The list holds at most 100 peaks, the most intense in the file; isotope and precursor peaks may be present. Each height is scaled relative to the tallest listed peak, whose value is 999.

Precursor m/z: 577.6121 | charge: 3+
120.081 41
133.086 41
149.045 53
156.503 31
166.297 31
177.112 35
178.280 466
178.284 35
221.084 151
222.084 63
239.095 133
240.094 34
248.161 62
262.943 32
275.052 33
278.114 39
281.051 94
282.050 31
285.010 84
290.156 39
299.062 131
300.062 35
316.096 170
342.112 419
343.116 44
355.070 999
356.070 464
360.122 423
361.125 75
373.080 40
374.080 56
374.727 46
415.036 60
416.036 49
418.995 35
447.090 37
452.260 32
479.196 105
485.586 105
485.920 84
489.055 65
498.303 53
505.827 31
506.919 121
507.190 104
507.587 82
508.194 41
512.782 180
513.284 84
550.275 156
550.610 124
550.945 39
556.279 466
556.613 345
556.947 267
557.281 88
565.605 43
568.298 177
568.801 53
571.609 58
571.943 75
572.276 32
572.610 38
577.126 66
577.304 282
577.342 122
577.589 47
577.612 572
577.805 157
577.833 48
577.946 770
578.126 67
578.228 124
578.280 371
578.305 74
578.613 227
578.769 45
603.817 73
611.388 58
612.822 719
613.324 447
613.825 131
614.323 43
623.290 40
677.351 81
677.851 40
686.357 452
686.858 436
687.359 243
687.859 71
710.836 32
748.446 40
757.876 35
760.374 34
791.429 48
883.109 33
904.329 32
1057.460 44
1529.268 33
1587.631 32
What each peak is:
- y2 +TK, 248.161
- y4 +IH, 498.303
- y5 +L, 611.388
- y6 +H, 748.446
- y6^2, 374.727
- y8^2 +FE, 512.782
- y10^2 +AE, 612.822
- y11^2 +F, 686.357
- y12^3 +M[Oxidation], 506.919
- b3 +[Gln->pyro-Glu]-QTM[Oxidation], 360.122
- b4 +F, 507.190
- y9-H2O^2, 568.298
- y10-H2O^2, 603.817
- y11-H2O^2, 677.351
- b3-H2O, 342.112
- a4, 479.196
- parent-CH4SO^3, 556.279
- parent-H2O^3, 571.609
- parent^3, 577.612
- imm(F), 120.081
- b3-H2O isotope, 343.116
- b3 isotope, 361.125
- b4 isotope, 508.194
- y8^2 isotope, 513.284
- parent-CH4SO^3 isotope, 556.613
- parent-CH4SO^3 2nd isotope, 556.947
- parent-CH4SO^3 3rd isotope, 557.281
- y9-H2O^2 isotope, 568.801
- parent-H2O^3 isotope, 571.943
- parent-H2O^3 2nd isotope, 572.276
- parent-H2O^3 3rd isotope, 572.610
- parent^3 isotope, 577.946
- parent^3 2nd isotope, 578.280
- parent^3 3rd isotope, 578.613
- y10^2 isotope, 613.324
- y10^2 2nd isotope, 613.825
- y10^2 3rd isotope, 614.323
- y11-H2O^2 isotope, 677.851
- y11^2 isotope, 686.858
- y11^2 2nd isotope, 687.359
- y11^2 3rd isotope, 687.859
Potential peptides:
#1 [Gln->pyro-Glu]-QTM[Oxidation]FAEFEHLIHTK (confident, 99%)
Formula: C79H115N19O23S; Mass error: +0.6 ppm; Matched intensity: 59%; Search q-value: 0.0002; Source protein: Oligopeptidase PepF (pepF, O31605); Residues: 526-539; Organism: Bacillus subtilis

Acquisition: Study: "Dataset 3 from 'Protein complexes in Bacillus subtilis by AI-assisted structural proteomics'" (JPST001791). organism=Bacillus subtilis subsp. subtilis str. 168. Sample conditions: strain: 168; material: cells, soluble proteome; treatment: in-cell crosslinking with DSSO; extract: crosslinked peptides enriched by cation exchange and size exclusion chromatography. Digestion enzyme: trypsin. For these measurements the instrument was Orbitrap Fusion Lumos.